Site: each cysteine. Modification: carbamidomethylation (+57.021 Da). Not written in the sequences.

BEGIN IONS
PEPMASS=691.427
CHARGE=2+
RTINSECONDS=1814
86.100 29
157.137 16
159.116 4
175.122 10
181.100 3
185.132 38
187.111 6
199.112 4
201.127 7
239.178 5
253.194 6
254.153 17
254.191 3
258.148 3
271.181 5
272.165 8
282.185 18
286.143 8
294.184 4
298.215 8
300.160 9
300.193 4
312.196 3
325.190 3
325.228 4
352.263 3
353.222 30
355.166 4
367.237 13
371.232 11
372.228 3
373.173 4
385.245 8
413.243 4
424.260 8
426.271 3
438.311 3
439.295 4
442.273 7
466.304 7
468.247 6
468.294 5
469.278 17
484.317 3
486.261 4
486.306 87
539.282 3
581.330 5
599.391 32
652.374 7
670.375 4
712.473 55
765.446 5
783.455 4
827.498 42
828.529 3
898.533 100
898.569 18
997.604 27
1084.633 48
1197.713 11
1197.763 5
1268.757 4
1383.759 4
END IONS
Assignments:
y1	175.122
b2	185.132
y2-NH3	271.181
b3	298.215
LSV internal	300.193
b4-H2O	367.237
ALSV internal	371.232
y3-NH3	372.228
SVAD internal	373.173
b4	385.245
ADLI internal	413.243
b5-H2O	466.304
y4-H2O	468.294
y4-NH3	469.278
b5	484.317
y4	486.306
y5	599.391
b7-H2O	652.374
b7	670.375
y6	712.473
b8-H2O	765.446
b8	783.455
y7	827.498
y8	898.533
y9	997.604
y10	1084.633
y11	1197.713
y12	1268.757
ID: IALSVADLIPTLR (0.99)
Mods: none
Monoisotopic mass: 1380.8341 Da
Explained intensity: 68%
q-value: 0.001
Residues whose order the peaks leave open: P10-L12

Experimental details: Organism(s): Schistosoma haematobium. First in-depth proteomic characterisation of Schistosoma haematobium extracts that interact with the host: adult excretory/secretory products, adult tegument, egg excretory/secretory products and soluble egg antigens. Adult ES, tegument and egg ES were fractionated by OFFGEL electrophoresis into 24 fractions per replicate, while soluble egg antigen samples were digested in solution; numbers of replicates differ between extracts. Sample details: run type: fraction series; strain: Egyptian strain; extract: OFFGEL fraction, trypsin digest; fraction: 10. Proteolysis was carried out with trypsin. Instrument for these spectra: TripleTOF 5600.